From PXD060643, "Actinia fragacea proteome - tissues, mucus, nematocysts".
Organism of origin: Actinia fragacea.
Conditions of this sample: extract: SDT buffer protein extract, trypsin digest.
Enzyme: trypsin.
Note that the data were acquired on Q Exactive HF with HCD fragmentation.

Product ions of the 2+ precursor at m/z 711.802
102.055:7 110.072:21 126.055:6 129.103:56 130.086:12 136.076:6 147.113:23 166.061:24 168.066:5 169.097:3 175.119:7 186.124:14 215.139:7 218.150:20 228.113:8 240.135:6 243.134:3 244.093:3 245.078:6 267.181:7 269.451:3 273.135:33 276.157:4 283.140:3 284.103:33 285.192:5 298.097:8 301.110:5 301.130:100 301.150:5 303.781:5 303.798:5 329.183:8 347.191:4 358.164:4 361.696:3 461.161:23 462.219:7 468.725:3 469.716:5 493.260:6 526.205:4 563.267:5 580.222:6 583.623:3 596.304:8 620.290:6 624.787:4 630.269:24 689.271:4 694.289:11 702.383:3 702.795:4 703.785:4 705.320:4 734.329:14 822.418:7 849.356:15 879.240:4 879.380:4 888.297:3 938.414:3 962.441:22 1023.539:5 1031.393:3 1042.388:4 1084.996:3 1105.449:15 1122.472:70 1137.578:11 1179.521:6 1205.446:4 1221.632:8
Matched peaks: 102.055 immonium E, 110.072 immonium H, 129.103 y1-18, 130.086 y1-17, 136.076 immonium Y, 147.113 y1, 218.150 y2, 245.078 internal DE, 273.135 a2, 298.097 internal HC(cam), 301.130 b2, 329.183 y3-18, 347.191 y3, 461.161 b3, 462.219 y4, 526.205 internal HC(cam)LD, 563.267 y5, 620.290 y6, 630.269 y11(2+), 689.271 b5, 702.795 parent-18(2+), 734.329 y7, 849.356 y8, 962.441 y9, 1105.449 y10-17, 1122.472 y10, 1205.446 b10
Assignment: YHC(cam)LDNGTDEAK (confidence 0.99)
Share of listed intensity explained: 65%; Bonds covered: 11 of 11; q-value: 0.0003; Source protein: Uncharacterized protein LOC116290940 isoform X2 (LOC116290940, A0A6P8HMQ2); Residues: 1708-1719; Precursor neutral mass: 1421.589 Da; Order not shown by the fragments: none